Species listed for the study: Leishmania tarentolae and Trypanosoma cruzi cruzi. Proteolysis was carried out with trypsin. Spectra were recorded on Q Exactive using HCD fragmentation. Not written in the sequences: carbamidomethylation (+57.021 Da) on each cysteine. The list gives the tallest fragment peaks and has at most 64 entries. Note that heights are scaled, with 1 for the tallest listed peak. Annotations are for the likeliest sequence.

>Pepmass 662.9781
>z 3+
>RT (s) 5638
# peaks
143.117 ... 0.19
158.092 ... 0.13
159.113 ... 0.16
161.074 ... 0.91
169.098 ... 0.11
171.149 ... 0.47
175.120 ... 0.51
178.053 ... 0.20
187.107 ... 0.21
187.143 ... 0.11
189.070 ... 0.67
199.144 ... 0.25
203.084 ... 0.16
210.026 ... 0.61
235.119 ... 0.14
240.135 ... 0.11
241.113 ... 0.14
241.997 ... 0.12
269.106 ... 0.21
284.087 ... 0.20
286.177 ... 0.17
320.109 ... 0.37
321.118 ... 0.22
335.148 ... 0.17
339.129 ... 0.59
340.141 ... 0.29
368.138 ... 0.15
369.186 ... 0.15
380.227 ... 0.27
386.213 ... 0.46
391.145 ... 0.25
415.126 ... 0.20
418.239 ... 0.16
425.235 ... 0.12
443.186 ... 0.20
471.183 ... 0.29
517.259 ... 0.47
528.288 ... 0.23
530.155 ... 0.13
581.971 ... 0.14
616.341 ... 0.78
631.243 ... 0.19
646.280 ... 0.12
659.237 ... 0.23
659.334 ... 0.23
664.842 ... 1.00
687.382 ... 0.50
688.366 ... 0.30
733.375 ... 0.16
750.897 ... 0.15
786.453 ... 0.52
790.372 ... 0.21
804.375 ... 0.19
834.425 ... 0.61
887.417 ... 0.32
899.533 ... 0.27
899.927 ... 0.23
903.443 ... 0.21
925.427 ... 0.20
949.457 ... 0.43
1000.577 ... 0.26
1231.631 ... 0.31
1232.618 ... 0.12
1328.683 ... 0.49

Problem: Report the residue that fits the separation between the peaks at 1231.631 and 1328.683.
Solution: Between the peaks lies a gap of 97.052, matching proline (P), for which the residue mass is 97.053.

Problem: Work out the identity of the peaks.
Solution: 158.09 is y1-NH3; 161.07 is a2; 175.12 is y1; 189.07 is b2; 203.08 is internal-MA; 235.12 is internal-HP; 241.11 is internal-MH-CO; 269.11 is internal-MH; 320.11 is b3; 321.12 is b6-H2O++; 369.19 is y3-NH3; 380.23 is internal-PPGK; 386.21 is y3; 391.15 is b4; 471.18 is internal-MAMH; 517.26 is y4; 659.24 is b6; 664.84 is y12++; 733.38 is y13++; 790.37 is y14-NH3++; 834.43 is y7; 899.93 is y16++; 949.46 is y8; 1231.63 is y11; 1328.68 is y12

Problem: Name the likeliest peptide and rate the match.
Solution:
- GMMAMHPPGKDGIFMPNR: 99%

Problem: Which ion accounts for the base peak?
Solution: The m/z 664.842 peak is y12++, meaning the last 12 residues (PPGKDGIFMPNR), charge 2+.

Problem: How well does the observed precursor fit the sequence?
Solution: Since the calculated m/z is 662.9772, the error works out to +1.4 ppm.

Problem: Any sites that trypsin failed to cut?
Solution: Count: 1. Location: after K10.